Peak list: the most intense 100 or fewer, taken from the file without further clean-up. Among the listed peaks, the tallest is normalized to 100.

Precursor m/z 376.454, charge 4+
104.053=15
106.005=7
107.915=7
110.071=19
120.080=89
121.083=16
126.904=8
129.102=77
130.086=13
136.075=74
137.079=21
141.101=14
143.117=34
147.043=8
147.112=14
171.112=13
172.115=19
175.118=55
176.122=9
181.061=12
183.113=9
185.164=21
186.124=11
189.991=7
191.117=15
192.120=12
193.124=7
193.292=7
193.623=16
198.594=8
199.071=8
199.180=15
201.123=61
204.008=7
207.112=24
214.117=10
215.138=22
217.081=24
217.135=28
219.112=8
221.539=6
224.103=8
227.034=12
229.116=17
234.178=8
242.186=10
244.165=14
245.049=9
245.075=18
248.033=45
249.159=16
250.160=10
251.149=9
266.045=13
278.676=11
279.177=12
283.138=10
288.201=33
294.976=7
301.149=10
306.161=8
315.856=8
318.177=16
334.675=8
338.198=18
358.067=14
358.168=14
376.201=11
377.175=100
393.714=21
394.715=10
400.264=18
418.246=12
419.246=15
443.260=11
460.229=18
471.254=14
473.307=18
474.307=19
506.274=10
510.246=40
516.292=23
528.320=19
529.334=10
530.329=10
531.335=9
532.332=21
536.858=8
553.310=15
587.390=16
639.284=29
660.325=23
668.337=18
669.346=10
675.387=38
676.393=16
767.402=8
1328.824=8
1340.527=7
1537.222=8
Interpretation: GKDIGLDEFQRPK (prob. 99%)
Mods: none
Formula: C66H107N19O21
Monoisotopic mass: 1501.7889 Da
Share of listed intensity explained: 23%
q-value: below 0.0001
Protein: Putative NiFe hydrogenase small subunit (hupS, A0A088NA13)
Location: 180-192
Residues the ladder does not order: G1-K2, I4-G5, D7-E8
Peak annotations:
120.080 → F immonium
121.083 → F immonium iso1
129.102 → y(1)-H2O
130.086 → y(1)-NH3
147.112 → y(1)
186.124 → b(2)
244.165 → y(2)
283.138 → b(3)-H2O
301.149 → b(3)
338.198 → y(5)++
393.714 → y(6)-H2O++
400.264 → y(3)
443.260 → a(5)
460.229 → y(7)++
471.254 → b(5)
528.320 → y(4)
675.387 → y(5)
676.393 → y(5) iso1

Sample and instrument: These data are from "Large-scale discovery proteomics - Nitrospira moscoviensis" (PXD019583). Derived from Nitrospira moscoviensis. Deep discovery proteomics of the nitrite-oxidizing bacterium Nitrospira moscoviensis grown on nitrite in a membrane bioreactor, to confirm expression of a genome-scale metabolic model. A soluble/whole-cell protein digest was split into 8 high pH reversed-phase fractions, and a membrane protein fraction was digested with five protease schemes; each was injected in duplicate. Recorded for this sample: run type: fraction series; strain: M-1; genome: NZ_CP011801.1; material: cells; medium: NOB mineral salts medium with nitrite; setting: membrane bioreactor, steady state; extract: soluble protein fraction, high pH reversed-phase fractionated; fraction: high pH fraction 8. Proteins were proteolysed with trypsin. Spectra were acquired on Q Exactive.